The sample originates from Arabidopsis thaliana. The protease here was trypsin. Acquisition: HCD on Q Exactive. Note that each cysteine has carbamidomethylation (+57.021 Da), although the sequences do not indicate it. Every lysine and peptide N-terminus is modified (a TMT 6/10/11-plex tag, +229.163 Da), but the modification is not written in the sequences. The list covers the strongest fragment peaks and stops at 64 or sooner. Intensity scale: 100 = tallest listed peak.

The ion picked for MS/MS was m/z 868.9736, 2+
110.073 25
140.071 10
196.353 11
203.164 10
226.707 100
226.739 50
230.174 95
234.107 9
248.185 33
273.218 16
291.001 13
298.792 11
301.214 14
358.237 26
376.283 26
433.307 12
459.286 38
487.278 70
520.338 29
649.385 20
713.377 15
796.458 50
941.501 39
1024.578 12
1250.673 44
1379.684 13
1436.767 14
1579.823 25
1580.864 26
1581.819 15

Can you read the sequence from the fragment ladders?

The precursor ion (m/z 868.9736, charge 2+) has a neutral mass of 1735.933 Da.

Starting from water plus a proton (19.018), the y series reads from the C-terminus:
y1 376.283: +357.265 = K(+229.16)
y2 433.307: +57.024 = G
y3 520.338: +87.031 = S
y4 649.385: +129.047 = E
y5 796.458: +147.073 = F
y7 1024.578: +228.120 = a gap that fits D + L/I, or E + V (order open)
y9 1250.673: +226.095 = a gap that fits E + P (order open)
Subtract the last y ion from the whole peptide (MH+): 486.27 = a gap that fits A + W, or E + Q, after taking off the terminal +229.16 (order open)

b series, N-terminal residue first, counted from a proton (1.007):
b1 301.214: +300.207 = A with the terminal +229.16
b2 358.237: +57.023 = G
b3 487.278: +129.041 = E
b5 713.377: +226.099 = a gap that fits E + P (order open)
b7 941.501: +228.124 = a gap that fits D + L/I, or E + V (order open)

What the steps support is AGE<226.099><228.124>FESGK; they leave the rest open.

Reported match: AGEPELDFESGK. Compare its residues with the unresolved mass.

Gap 226.099 -> PE (226.095)
Gap 228.124 -> LD (228.111)
Total: 1735.903 Da calculated, 1735.933 Da from the precursor.

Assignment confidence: very high, 99%
Fragment ions: 230.174 -> cleaved tag, 273.218 -> a1, 301.214 -> b1, 358.237 -> b2, 376.283 -> y1, 433.307 -> y2, 459.286 -> a3, 487.278 -> b3, 520.338 -> y3, 649.385 -> y4, 713.377 -> b5, 796.458 -> y5, 941.501 -> b7, 1024.578 -> y7, 1250.673 -> y9